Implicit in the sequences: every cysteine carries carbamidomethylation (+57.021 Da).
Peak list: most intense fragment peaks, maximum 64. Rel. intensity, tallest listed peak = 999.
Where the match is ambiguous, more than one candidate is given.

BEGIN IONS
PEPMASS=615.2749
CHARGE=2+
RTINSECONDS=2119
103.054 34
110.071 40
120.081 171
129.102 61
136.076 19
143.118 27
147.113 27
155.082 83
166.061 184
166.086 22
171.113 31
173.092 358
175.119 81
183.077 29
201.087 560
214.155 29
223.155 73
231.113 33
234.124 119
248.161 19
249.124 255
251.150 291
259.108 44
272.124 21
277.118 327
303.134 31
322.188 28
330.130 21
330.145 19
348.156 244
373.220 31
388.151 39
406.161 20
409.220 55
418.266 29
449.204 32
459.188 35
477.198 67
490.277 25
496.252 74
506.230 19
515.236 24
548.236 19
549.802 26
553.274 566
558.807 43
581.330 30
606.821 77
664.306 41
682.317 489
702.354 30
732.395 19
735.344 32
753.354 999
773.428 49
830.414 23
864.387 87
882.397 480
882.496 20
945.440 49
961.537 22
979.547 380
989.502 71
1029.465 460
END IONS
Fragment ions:
- y7, 753.35
- y5, 553.27
- b2, 201.09
- y6, 682.32
- y8, 882.40
- y9, 1029.47
- a2, 173.09
- internal EF, 277.12
- internal EF-CO, 249.12
- b3, 348.16
- imm. F, 120.08
- y8-H2O, 864.39
- y1, 175.12
- y4, 496.25
- b4, 477.20
- y3, 409.22
- internal EF-H2O, 259.11
- y6-H2O, 664.31
- internal EFE-H2O, 388.15
- b4-H2O, 459.19
- a4, 449.20
- y7-H2O, 735.34
- b2-H2O, 183.08
- y2, 322.19
- y9++, 515.24
- internal EAE, 330.13
- internal EFE, 406.16
- y9-H2O++, 506.23
- b5, 548.24
- b3-H2O, 330.15
Assignment: AEFEAEGSSFR
ID confidence: 0.99
Modifications: none
Theoretical neutral mass: 1228.5360 Da
Mass error: -0.6 ppm
Explained intensity: 73%
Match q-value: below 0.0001
Protein: HpcH_HpaI superfamily domain-containing protein (SMUL_2556, A0AA86AQH0)
Protein positions: 26-36
Measured neutral mass: 1228.535 Da
Probable co-eluting peptide: IHPTSIYGITK [z=2] - y1 147.11, y2 248.16, b2 251.15, y4 418.27, y5 581.33, y8 882.50, y9 979.55

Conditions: Organisms in this study: Sulfurospirillum multivorans and Sulfurospirillum cavolei NBRC 109482. Experimental condition: material: cells; extract: crude extract, short SDS gel cleanup. Enzymatic digestion was performed using trypsin. Note that the data were acquired on Orbitrap Fusion with HCD fragmentation.